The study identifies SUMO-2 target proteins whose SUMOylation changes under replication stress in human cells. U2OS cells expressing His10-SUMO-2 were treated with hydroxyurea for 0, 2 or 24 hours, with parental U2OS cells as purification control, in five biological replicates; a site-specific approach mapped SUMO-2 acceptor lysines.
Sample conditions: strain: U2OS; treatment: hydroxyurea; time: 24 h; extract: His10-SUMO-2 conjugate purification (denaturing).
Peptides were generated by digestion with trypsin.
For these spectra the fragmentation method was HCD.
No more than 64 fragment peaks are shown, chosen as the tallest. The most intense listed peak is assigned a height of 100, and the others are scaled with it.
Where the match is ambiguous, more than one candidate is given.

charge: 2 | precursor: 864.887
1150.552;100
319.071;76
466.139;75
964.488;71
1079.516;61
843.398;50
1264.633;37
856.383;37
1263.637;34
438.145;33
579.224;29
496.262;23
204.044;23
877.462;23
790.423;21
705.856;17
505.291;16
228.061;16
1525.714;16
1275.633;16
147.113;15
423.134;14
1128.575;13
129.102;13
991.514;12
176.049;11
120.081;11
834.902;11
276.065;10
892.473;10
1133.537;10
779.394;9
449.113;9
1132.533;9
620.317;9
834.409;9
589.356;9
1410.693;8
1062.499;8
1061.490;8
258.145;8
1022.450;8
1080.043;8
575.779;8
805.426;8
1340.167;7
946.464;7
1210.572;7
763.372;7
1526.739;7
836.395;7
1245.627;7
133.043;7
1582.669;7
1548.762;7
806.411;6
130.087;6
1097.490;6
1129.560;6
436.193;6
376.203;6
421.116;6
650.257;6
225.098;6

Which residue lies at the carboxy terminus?
Lysine, symbol K.

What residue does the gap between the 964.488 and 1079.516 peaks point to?
The interval measures 115.028 and matches aspartate (D), residue mass 115.027.

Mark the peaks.
y1 +K 147.113, y4 +RMA 505.291, y5 +D 620.317, y7 +GL 790.423, y8 +S 877.462, y9 +S 964.488, y10 +D 1079.516, y11 +A 1150.552, y11++ 575.779, y12 +L 1263.637, y13 +F 1410.693, y13++ 705.856, y14++ +D 763.372, b1 +(+43.01)-C(+57.02) 204.044, b2 +D 319.071, b3 +F 466.139, b4 +L 579.224, b5 +A 650.257, b14 1582.669, y1-H2O 129.102, y1-NH3 130.087, y11-H2O 1132.533, y12-H2O 1245.627, a1 176.049, a3 438.145, int. SGL 258.145, Imm-F 120.081, Imm-C(cam) 133.043, y11-H2O M+1 1133.537, y12 M+1 1264.633

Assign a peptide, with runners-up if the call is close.
(+43.01)-C(+57.02)DFLADSSGLDRMAK
Confidence in the match: almost certain, 99%

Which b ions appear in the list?
b1, b2, b3, b4, b5 and b14.

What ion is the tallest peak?
m/z 1150.552 is due to y11, that is, the last 11 residues (ADSSGLDRMAK), charge 1+.